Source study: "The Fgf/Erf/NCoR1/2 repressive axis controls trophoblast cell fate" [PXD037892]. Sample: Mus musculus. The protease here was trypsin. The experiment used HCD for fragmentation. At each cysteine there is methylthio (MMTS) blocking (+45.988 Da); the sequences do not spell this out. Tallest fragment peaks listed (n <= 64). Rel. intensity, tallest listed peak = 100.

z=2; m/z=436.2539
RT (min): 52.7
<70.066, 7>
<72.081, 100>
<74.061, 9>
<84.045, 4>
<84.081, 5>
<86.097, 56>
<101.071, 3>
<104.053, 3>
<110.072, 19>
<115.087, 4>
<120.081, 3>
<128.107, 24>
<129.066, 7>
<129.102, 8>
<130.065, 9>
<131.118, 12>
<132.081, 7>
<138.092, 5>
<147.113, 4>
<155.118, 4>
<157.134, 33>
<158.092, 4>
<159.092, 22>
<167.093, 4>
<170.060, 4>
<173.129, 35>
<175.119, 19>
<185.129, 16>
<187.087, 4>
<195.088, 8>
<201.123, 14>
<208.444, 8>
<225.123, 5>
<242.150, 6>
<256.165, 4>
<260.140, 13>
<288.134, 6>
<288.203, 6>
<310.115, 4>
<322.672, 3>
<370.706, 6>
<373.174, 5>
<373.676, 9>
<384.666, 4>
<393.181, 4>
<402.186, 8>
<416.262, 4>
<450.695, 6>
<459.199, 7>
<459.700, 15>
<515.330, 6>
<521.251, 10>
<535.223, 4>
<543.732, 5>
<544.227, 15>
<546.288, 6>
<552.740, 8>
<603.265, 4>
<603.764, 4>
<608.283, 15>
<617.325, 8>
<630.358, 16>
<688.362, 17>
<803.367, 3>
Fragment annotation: y1 +R (175.119), y2 +I (288.203), y3 +Q (416.262), y4 +V (515.330), y5 +D (630.358), b2 +LQ (242.150), y1-NH3 (158.092), y6-H2O++ (370.706), b2-NH3 (225.123), imm V (72.081), imm Q-NH3 (84.045), imm L/I (86.097), imm Q (101.071)
Hits:
* LQDVQIR | secure, 98%
Modified residues: none
Formula: C37H66N12O12
Precursor error: +1.1 ppm
Backbone bonds with an ion: 5 of 6
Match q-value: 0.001
Measured neutral mass: 870.493 Da
Order not shown by the fragments: L1-Q2